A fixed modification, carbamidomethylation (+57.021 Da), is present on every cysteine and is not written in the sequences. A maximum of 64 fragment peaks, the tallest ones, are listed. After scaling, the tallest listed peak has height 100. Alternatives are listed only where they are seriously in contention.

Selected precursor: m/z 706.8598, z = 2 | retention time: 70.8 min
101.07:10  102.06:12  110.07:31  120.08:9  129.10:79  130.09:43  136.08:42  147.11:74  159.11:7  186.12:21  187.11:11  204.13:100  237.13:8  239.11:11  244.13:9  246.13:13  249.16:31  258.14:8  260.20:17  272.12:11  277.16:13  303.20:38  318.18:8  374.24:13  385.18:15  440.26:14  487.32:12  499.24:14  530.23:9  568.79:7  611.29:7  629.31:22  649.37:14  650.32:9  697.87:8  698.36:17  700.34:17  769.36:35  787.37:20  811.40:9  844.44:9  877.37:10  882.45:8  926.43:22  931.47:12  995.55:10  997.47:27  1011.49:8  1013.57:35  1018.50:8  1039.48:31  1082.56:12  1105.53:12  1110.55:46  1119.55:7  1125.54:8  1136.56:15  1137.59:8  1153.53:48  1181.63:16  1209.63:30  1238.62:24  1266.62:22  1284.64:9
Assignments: 147.11 [y1 +K] | 260.20 [y2 +L] | 374.24 [y3 +N] | 1136.56 [y9] | 568.79 [y9²⁺] | 650.32 [y10²⁺ +Y] | 277.16 [b2 +LY] | 1039.48 [b8] | 1153.53 [b9 +N] | 1266.62 [b10 +L] | 129.10 [y1-H2O] | 130.09 [y1-NH3] | 1119.55 [y9-NH3] | 249.16 [a2] | 1011.49 [a8] | 1238.62 [a10] | 697.87 [prec-H2O²⁺] | 102.06 [imm. E] | 136.08 [imm. Y]
Interpretation: LYNYREAENLK
Confidence: almost certain
PTMs: none
Monoisotopic mass: 1411.7096 Da
Precursor error: -3.2 ppm
Cleavages seen: 5 of 10
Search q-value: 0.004
Protein: Complement C3 (C3, Q2UVX4)
Organism: Bos taurus
Residues whose order the peaks leave open: N3-E8

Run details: The study's record names Homo sapiens and Mus musculus. Recorded for this sample: material: exosomes from cell culture supernatant; extract: sequential ultracentrifugation, tryptic digest. Protease for the digest: trypsin. Peptides were fragmented with HCD.